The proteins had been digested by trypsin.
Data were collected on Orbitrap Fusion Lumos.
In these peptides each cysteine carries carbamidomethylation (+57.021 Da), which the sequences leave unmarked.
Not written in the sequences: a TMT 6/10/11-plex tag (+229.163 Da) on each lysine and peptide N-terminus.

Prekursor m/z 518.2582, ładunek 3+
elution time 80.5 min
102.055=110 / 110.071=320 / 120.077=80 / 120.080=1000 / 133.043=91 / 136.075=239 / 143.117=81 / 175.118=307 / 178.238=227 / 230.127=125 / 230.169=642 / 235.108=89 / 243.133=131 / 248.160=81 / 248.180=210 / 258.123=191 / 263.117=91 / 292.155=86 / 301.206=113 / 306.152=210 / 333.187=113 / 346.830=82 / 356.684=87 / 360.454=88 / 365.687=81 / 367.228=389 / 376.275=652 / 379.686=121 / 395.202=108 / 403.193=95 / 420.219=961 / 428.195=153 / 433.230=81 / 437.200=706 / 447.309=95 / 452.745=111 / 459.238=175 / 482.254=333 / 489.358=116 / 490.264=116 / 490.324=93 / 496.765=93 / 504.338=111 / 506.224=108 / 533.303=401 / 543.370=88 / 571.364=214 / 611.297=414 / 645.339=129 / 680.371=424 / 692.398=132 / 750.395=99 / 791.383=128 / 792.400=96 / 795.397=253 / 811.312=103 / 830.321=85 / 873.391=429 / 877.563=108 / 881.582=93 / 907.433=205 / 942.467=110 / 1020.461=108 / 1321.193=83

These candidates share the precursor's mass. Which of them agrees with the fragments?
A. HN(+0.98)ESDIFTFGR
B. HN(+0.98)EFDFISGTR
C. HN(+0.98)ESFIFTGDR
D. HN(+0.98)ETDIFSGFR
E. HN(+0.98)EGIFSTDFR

Candidate B, HN(+0.98)EFDFISGTR.

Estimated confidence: 0.99
Fragment annotation:
102.055 → Imm-E
110.071 → Imm-H
120.080 → Imm-F
175.118 → y1
230.169 → cleaved tag
306.152 → b3++
333.187 → y3
367.228 → b1
379.686 → b4++
403.193 → y4-NH3
420.219 → y4
428.195 → b5-H2O++
437.200 → b5++
482.254 → b2
533.303 → y5
611.297 → b3
680.371 → y6
795.397 → y7
873.391 → b5
942.467 → y8
1020.461 → b6